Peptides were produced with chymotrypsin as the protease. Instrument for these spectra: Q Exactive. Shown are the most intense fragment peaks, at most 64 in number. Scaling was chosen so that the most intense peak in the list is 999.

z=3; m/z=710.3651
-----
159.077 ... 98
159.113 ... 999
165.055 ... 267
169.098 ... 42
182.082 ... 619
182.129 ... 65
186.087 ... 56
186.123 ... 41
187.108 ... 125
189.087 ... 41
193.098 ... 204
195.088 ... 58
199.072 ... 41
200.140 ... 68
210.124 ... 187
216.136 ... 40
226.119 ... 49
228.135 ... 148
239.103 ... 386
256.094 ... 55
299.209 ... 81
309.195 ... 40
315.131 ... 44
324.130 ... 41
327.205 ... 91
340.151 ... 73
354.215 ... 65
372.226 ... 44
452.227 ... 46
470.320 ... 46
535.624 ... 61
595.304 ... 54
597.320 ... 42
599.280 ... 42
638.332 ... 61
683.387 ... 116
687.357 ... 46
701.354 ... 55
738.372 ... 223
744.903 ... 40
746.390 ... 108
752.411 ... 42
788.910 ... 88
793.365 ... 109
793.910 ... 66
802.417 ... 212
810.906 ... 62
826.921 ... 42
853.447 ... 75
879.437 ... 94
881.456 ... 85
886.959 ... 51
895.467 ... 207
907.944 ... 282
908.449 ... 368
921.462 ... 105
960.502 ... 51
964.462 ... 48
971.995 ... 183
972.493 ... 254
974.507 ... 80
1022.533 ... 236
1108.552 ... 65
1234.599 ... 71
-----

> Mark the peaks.
182.082  y1
239.103  y2
340.151  y3
738.372  y7
1022.533  y10
1234.599  y12
746.390  y14++
810.906  y15++
879.437  y16++
907.944  y17++
971.995  y18++
187.108  b2
372.226  b4
638.332  b6
895.467  b8
974.507  b19++
169.098  b2-H2O
354.215  b4-H2O
687.357  b13-H2O++
886.959  b17-NH3++
159.113  a2
159.077  internal-TG
186.123  internal-KG
195.088  internal-GH
324.130  internal-GHE
452.227  internal-KGHE
908.449  y17++ iso1
972.493  y18++ iso1

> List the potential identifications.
{"SVKGHETRPDGRAIAVDTGY": 0.99}

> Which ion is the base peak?
The peak at m/z 159.113 is assigned to a2, which represents the first 2 residues (SV), charge 1+, minus CO.

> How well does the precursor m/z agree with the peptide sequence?
The m/z should be 710.3627 in theory, so the error is +3.4 ppm.

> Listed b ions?
b2, b4, b6, b8 and b19.

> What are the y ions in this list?
y1, y2, y3, y7, y10, y12, y14, y15, y16, y17 and y18.